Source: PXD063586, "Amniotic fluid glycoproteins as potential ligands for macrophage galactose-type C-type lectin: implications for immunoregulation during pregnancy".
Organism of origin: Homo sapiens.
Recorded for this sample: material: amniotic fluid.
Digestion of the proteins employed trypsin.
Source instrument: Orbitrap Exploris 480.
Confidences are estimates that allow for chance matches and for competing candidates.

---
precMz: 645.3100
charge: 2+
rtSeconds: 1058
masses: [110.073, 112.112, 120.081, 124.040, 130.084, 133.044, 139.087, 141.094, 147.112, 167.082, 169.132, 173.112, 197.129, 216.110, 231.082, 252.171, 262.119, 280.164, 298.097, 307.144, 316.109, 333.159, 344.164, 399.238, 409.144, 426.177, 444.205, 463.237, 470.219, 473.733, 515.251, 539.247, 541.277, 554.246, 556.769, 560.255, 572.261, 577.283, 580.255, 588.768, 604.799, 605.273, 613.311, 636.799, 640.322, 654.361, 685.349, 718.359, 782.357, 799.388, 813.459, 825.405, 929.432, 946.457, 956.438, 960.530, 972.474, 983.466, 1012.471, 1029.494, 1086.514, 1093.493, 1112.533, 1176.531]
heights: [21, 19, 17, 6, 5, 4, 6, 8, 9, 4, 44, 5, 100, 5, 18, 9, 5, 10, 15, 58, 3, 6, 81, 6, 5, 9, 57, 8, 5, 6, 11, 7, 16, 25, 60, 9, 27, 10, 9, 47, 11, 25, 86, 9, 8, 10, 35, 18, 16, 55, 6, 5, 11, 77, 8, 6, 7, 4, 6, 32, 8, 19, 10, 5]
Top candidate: no confident match